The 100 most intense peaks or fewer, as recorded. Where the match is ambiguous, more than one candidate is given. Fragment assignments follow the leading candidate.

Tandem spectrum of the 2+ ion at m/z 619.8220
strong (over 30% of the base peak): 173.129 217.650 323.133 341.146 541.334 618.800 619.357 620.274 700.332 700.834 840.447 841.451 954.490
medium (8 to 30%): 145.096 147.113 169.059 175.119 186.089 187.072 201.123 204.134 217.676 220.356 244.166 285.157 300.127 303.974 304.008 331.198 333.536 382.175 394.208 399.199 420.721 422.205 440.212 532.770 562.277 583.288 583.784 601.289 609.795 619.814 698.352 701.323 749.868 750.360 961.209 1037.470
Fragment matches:
- y1, 147.113
- y2, 244.166
- b3, 285.157
- y3, 331.198
- b4-17, 382.175
- b4, 399.199
- y10-18^2, 532.770
- y5, 541.334
- b6, 583.288
- y8, 840.447
- y8 13C, 841.451
- y9, 954.490
Suggested sequence: VGQNPSDPISPK
ID confidence: 99%
Also possible: none found
PTMs: none
Precursor mass error: -0.7 ppm
Bond coverage: 7 of 11
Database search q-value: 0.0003
Precursor neutral mass: 1237.629 Da
Stretches of unproven order: V1-Q3, P5-S6, P8-I9

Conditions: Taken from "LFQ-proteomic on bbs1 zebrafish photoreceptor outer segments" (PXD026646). The biological material was derived from Danio rerio. Conditions of this sample: material: photoreceptor outer segments (retina); genotype: bbs1 knockout; time: adult, 5 months; extract: sucrose gradient enriched outer segments. enzyme=trypsin. The mass spectrometer used was Q Exactive HF, with HCD as the fragmentation method.